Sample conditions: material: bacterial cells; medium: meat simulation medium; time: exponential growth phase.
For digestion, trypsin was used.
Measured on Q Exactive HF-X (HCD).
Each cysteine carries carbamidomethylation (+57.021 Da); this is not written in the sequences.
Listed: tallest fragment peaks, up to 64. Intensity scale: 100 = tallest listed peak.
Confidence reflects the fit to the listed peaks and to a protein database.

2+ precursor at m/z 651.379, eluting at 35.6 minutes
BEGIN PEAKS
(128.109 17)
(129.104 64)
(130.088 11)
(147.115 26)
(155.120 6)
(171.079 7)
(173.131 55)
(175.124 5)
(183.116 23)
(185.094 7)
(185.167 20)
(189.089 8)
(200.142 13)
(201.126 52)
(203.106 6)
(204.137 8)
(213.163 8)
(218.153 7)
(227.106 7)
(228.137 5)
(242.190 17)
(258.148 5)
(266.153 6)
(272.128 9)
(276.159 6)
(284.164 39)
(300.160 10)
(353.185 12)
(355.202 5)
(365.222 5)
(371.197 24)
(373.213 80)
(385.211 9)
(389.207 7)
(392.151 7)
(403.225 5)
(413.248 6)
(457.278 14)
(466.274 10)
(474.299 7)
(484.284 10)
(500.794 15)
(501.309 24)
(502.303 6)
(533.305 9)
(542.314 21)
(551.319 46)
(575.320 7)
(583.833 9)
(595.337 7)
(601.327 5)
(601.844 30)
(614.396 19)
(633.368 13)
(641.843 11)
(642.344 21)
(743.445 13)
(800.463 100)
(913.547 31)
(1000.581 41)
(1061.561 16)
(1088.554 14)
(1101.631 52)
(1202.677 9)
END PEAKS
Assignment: VTTSLGELKPEK (99%)
Modifications: none; Formula: C57H100N14O20; Monoisotopic mass: 1300.7238 Da; Bond coverage: 11 of 11; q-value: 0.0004
Fragment assignments:
BEGIN PEAKS
(128.109 17) = none
(129.104 64) = y1-18
(130.088 11) = y1-17
(147.115 26) = y1
(155.120 6) = none
(171.079 7) = internal TS-18
(173.131 55) = a2
(175.124 5) = none
(183.116 23) = b2-18
(185.094 7) = internal TT-18
(185.167 20) = none
(189.089 8) = internal TS
(200.142 13) = none
(201.126 52) = b2
(203.106 6) = internal TT
(204.137 8) = none
(213.163 8) = none
(218.153 7) = none
(227.106 7) = internal PE
(228.137 5) = none
(242.190 17) = internal LK
(258.148 5) = y2-18
(266.153 6) = none
(272.128 9) = none
(276.159 6) = y2
(284.164 39) = b3-18
(300.160 10) = internal LGE
(353.185 12) = none
(355.202 5) = y3-18
(365.222 5) = none
(371.197 24) = b4-18
(373.213 80) = y3
(385.211 9) = none
(389.207 7) = b4
(392.151 7) = none
(403.225 5) = internal TTSL
(413.248 6) = internal LGEL
(457.278 14) = y8^2+
(466.274 10) = none
(474.299 7) = none
(484.284 10) = b5-18
(500.794 15) = y9^2+
(501.309 24) = y4
(502.303 6) = none
(533.305 9) = none
(542.314 21) = y10-18^2+
(551.319 46) = y10^2+
(575.320 7) = none
(583.833 9) = none
(595.337 7) = none
(601.327 5) = none
(601.844 30) = y11^2+
(614.396 19) = y5
(633.368 13) = none
(641.843 11) = none
(642.344 21) = none
(743.445 13) = y6
(800.463 100) = y7
(913.547 31) = y8
(1000.581 41) = y9
(1061.561 16) = none
(1088.554 14) = none
(1101.631 52) = y10
(1202.677 9) = y11
END PEAKS